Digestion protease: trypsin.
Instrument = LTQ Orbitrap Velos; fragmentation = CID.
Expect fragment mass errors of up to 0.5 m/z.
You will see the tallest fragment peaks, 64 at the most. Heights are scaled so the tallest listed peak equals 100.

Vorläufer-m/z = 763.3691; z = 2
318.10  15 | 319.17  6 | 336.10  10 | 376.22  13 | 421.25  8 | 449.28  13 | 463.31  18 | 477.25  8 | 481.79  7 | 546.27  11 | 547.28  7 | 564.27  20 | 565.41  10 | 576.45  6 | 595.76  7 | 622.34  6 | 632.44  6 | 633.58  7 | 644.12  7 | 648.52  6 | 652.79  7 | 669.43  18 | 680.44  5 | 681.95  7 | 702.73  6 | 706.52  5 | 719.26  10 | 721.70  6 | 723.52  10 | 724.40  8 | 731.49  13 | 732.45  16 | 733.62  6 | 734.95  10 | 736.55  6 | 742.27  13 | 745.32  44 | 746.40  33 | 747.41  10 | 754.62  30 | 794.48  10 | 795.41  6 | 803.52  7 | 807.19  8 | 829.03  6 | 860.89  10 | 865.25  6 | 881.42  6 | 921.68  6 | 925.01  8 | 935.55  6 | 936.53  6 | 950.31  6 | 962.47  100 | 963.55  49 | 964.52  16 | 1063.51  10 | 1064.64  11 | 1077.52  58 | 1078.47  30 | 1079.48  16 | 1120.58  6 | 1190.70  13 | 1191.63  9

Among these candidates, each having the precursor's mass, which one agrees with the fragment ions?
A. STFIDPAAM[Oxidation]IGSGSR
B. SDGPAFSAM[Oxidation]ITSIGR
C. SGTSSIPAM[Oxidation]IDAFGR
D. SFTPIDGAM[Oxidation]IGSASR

Candidate A: STFIDPAAM[Oxidation]IGSGSR. Matched b and y ions per candidate: 20 for A, 2 for B, 1 for C and 8 for D.

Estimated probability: 99%
Marked peaks: 318.10: b3-H2O, 336.10: b3, 421.25: a4, 449.28: b4, 463.31: y5, 481.79: y10++, 546.27: b5-H2O, 564.27: b5, 565.41: b5 13C, 576.45: y6, 669.43: y13++, 732.45: b7, 733.62: b7 13C, 754.62: prec-H2O++, 794.48: y8, 795.41: y8 13C, 803.52: b8, 950.31: b9, 962.47: y10, 963.55: y10 13C, 1063.51: b10, 1077.52: y11, 1078.47: y11 13C, 1120.58: b11, 1190.70: y12, 1191.63: y12 13C